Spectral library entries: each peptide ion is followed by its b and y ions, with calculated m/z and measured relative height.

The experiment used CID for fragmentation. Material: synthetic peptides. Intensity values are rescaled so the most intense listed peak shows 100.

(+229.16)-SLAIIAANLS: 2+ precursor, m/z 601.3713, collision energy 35
475.251 33 y5
588.335 33 y6
614.407 50 b4
727.492 100 b5
798.529 67 b6
869.566 67 b7
983.609 50 b8

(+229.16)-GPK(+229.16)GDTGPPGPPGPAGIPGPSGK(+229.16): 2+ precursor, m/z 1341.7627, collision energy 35
376.276 1 y1
433.297 3 y2
617.382 7 y4
674.403 5 y5
741.502 4 b3
757.930 2 y15 2+
771.456 100 y6
798.524 1 b4
884.540 4 y7
899.996 1 b16 2+
913.551 41 b5
941.562 9 y8
943.004 3 y19 2+
956.538 4 b17 2+
971.515 1 y20 2+
1012.599 3 y9
1014.598 5 b6
1033.575 1 b19 2+
1071.620 16 b7
1082.102 1 b20 2+
1109.652 5 y10
1125.618 2 b21 2+
1150.144 1 y21 2+
1166.673 5 y11
1168.673 5 b8
1198.671 7 y22 2+
1263.726 16 y12
1265.725 3 b9
1322.747 21 b10
1360.779 14 y13
1417.800 7 y14
1419.800 4 b11
1514.853 6 y15
1516.852 2 b12
1573.874 10 b13
1611.906 18 y16
1668.927 7 y17
1741.964 15 b15
1769.975 26 y18
1798.985 11 b16
1885.002 6 y19
1912.069 90 b17
1942.023 2 y20

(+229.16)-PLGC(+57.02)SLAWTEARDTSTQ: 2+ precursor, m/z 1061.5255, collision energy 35
440.307 13 b2
497.328 12 b3
551.231 1 y5
633.291 3 y11 2+
657.359 12 b4
689.833 4 y12 2+
707.332 6 y6
733.350 3 y13 2+
744.391 21 b5
778.369 53 y7
786.414 21 b12 2+
813.365 2 y14 2+
841.876 2 y15 2+
843.927 100 b13 2+
857.475 33 b6
894.451 14 b14 2+
898.418 2 y16 2+
907.412 11 y8
928.512 60 b7
937.967 17 b15 2+
988.491 40 b16 2+
1008.459 35 y9
1114.592 23 b8
1194.539 27 y10
1215.639 13 b9
1265.576 25 y11
1344.682 33 b10
1378.660 9 y12
1415.719 6 b11
1465.692 11 y13
1625.722 6 y14
1682.744 19 y15
1686.847 1 b13
1795.828 3 y16
1874.927 2 b15

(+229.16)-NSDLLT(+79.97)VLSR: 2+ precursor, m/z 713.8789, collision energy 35
262.151 6 y2
328.162 3 y5 2+
344.213 8 b1
375.235 23 y3
384.704 3 y6 2+
431.245 8 b2
441.246 5 y7 2+
474.303 100 y4
498.760 3 y8 2+
542.276 12 y9 2+
546.272 99 b3
655.317 30 y5
659.356 44 b4
768.402 5 y6
772.440 16 b5
881.486 37 y7
953.454 6 b6
996.513 5 y8
1052.523 5 b7
1083.545 14 y9
1165.607 14 b8
1252.639 11 b9

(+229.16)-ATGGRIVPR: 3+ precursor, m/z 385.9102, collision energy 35
136.589 1 y2 2+
175.119 29 y1
186.124 2 y3 2+
242.666 2 y4 2+
272.172 32 y2
301.207 6 b1
320.716 5 y5 2+
336.703 53 b5 2+
349.227 5 y6 2+
371.240 100 y3
377.738 33 y7 2+
393.245 12 b6 2+
402.255 7 b2
428.262 7 y8 2+
442.779 63 b7 2+
459.276 10 b3
484.324 38 y4
491.306 18 b8 2+
516.298 10 b4

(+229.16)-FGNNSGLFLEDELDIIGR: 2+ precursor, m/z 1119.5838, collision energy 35
345.224 4 y3
377.239 5 b1
434.260 4 b2
458.309 68 y4
548.303 11 b3
573.336 7 y5
660.346 2 y11 2+
662.346 20 b4
686.420 18 y6
716.888 3 y12 2+
745.398 2 y13 2+
749.378 13 b5
788.914 4 y14 2+
806.399 19 b6
815.462 100 y7
902.957 3 y16 2+
919.484 35 b7
930.489 29 y8
931.468 25 y17 2+
1059.532 17 y9
1066.552 35 b8
1172.616 12 y10
1179.636 13 b9
1308.679 20 b10
1319.684 17 y11
1423.706 43 b11
1432.768 5 y12
1489.790 7 y13
1552.748 9 b12
1576.822 7 y14
1665.832 4 b13
1690.865 4 y15
1780.859 15 b14
1861.929 4 y17
1893.943 1 b15

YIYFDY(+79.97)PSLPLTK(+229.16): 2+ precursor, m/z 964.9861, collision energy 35
376.276 16 y1
440.218 4 b3
444.292 2 y6 2+
477.323 6 y2
492.818 1 y7 2+
587.286 5 b4
590.407 2 y3
614.333 2 y8 2+
671.846 3 y9 2+
687.460 100 y4
702.313 6 b5
745.381 18 y10 2+
800.544 7 y5
826.912 27 y11 2+
883.454 3 y12 2+
887.576 11 y6
945.343 41 b6
984.629 89 y7
1042.396 2 b7
1129.428 4 b8
1227.659 15 y8
1242.512 46 b9
1339.565 1 b10
1342.686 16 y9
1452.649 2 b11
1489.754 4 y10
1553.696 5 b12

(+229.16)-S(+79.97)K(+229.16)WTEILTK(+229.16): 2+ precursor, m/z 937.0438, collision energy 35
376.276 38 y1
397.169 5 b1
477.323 37 y2
585.802 1 b5 2+
590.407 38 y3
642.344 2 b6 2+
698.886 4 b7 2+
703.492 50 y4
738.963 100 y8 2+
749.410 24 b8 2+
754.426 2 b2
832.534 23 y5
1119.661 21 y7
1170.596 10 b5
1283.680 12 b6
1396.764 12 b7
1476.919 21 y8
1497.812 1 b8

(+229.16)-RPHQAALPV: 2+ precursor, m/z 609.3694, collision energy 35
215.139 17 y2
328.223 2 y3
374.724 3 b4 2+
386.271 5 b1
410.243 7 b5 2+
445.762 46 b6 2+
502.304 100 b7 2+
550.830 14 b8 2+
598.356 1 y6
620.383 2 b3
748.442 1 b4
819.479 1 b5
832.468 2 y8
890.516 7 b6
1003.600 38 b7